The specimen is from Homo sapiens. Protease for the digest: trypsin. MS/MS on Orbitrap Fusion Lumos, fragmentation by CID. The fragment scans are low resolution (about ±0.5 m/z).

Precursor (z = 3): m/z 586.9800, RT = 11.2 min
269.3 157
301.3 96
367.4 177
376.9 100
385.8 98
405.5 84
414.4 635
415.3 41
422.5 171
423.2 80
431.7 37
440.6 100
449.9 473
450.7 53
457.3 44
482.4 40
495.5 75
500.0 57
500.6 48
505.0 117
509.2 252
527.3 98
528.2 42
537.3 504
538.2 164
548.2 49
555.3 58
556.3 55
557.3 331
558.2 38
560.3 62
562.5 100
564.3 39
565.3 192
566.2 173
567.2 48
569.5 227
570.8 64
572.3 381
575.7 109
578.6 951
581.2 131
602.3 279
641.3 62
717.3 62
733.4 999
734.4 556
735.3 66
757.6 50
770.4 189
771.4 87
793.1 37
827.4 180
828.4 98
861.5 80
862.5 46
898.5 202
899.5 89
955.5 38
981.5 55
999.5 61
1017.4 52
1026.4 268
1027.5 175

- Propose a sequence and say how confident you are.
  (tmt)-APEGGEGAQPVPGHAR
Reliability: 99%

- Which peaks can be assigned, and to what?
  269.3 is y5++, 301.3 is b1+, 367.4 is y7++, 414.4 is b7++, 423.2 is y4-NH3+, 449.9 is b8++, 505.0 is b9-H2O++, 509.2 is b3-H2O+, 527.3 is b3+, 528.2 is b3+ iso1, 537.3 is y5+, 538.2 is y5+ iso1, 562.5 is b10++, 581.2 is prec-H2O+++, 641.3 is b5+, 733.4 is y7+, 734.4 is y7+ iso1, 757.6 is b14++, 770.4 is b6+, 771.4 is b6+ iso1, 793.1 is b15++, 827.4 is b7+, 828.4 is b7+ iso1, 861.5 is y8+, 862.5 is y8+ iso1, 898.5 is b8+, 899.5 is b8+ iso1, 1026.4 is b9+, 1027.5 is b9+ iso1